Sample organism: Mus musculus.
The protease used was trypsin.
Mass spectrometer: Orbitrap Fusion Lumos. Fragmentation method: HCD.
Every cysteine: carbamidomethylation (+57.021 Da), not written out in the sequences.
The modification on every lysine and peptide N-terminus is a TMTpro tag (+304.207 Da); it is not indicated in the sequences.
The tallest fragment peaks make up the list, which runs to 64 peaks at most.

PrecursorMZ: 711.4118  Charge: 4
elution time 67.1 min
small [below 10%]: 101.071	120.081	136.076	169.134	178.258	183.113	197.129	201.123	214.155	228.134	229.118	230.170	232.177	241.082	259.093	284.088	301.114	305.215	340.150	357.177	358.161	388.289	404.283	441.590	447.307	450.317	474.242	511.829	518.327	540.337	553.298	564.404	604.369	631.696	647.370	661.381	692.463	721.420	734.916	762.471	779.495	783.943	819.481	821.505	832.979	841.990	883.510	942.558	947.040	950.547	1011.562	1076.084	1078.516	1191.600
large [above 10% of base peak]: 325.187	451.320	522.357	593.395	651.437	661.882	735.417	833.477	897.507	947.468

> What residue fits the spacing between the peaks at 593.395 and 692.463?
Between the peaks lies a gap of 99.068, matching valine (V), for which the residue mass is 99.068.

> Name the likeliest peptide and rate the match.
VGKEGQDFPVQVEEVAAK, 99%

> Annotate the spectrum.
b8++ (735.417); b7++ (661.882); y1+ (451.320); y2+ (522.357); y3+ (593.395); b10++ (833.477); b11++ (897.507); internal-PVQ (325.187); b9++ (783.943); b4++ (511.829); y4+ (692.463); b6++ (604.369); imm(F) (120.081); b1+ (404.283); internal-VE (229.118); b3++ (447.307); internal-EE (259.093); y5+ (821.505); b14++ (1076.084); internal-PV (197.129); internal-PV-CO (169.134); b12++ (947.040); tag ion (305.215); internal-VEE (358.161); internal-VE-CO (201.123); internal-GQD (301.114); b13++ (1011.562); y6+ (950.547); b5++ (540.337); internal-QVE (357.177); internal-VQ (228.134); internal-EE-H2O (241.082); imm(Q) (101.071); internal-VEE-H2O (340.150); internal-PVQVE (553.298)

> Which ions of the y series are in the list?
y1, y2, y3, y4, y5 and y6.

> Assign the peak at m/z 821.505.
mz=821.505; ion=y5+; description=the last 5 residues (EVAAK), charge 1+